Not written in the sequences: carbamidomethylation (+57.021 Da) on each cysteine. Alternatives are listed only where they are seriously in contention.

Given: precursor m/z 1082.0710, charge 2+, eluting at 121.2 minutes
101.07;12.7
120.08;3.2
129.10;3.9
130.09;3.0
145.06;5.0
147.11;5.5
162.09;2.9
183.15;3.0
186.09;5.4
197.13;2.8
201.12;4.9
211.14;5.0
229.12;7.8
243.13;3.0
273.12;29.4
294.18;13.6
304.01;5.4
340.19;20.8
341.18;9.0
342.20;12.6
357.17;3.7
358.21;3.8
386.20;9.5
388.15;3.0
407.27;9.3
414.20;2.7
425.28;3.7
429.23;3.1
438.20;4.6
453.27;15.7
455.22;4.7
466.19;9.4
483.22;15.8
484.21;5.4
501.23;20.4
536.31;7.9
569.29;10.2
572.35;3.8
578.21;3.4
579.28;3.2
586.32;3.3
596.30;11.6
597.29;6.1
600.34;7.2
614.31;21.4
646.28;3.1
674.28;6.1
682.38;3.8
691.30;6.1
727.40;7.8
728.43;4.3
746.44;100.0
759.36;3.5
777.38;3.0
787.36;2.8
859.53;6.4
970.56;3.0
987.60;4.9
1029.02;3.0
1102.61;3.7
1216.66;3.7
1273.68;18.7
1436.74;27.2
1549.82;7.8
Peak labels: y1+ (147.11) | y2+ (294.18) | y3+ (407.27) | y4+ (536.31) | y6+ (746.44) | y7+ (859.53) | y9+ (1102.61) | y10+ (1216.66) | y11+ (1273.68) | y12+ (1436.74) | y13+ (1549.82) | b2+ (145.06) | b3+ (273.12) | b4+ (386.20) | b5+ (501.23) | b6+ (614.31) | b7+ (727.40) | y1-H2O+ (129.10) | y1-NH3+ (130.09) | y6-H2O+ (728.43) | y8-NH3+ (970.56) | b5-H2O+ (483.22) | b5-NH3+ (484.21) | b6-H2O+ (596.30) | a4+ (358.21) | a6+ (586.32) | internal IP-CO (183.15) | internal GQ (186.09) | internal ID-CO (201.12) | internal IP (211.14) | internal ID (229.12) | internal LE (243.13) | internal PLE (340.19) | internal IDL (342.20) | internal QID (357.17) | internal GQID (414.20) | internal IPLE (453.27) | internal PLEIF (600.34) | immonium Q (101.07) | immonium F (120.08)
Suggested sequence: SGQIDLIYGNDQIPLEIFK 0.99
Modifications: none
Share of listed intensity explained: 80%
Bonds covered: 15 of 18
Protein: Nickel transport system periplasmic component (nikA, A0AAI8QH13)
Position in protein: 235-253
Protein's organism: Helicobacter cinaedi

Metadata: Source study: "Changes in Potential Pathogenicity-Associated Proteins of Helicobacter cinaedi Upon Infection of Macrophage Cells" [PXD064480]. The sample comes from Helicobacter cinaedi CCUG 18818 = ATCC BAA-847. Sample details: strain: ATCC BAA-847. Proteins were proteolysed with trypsin. Run on Q Exactive HF.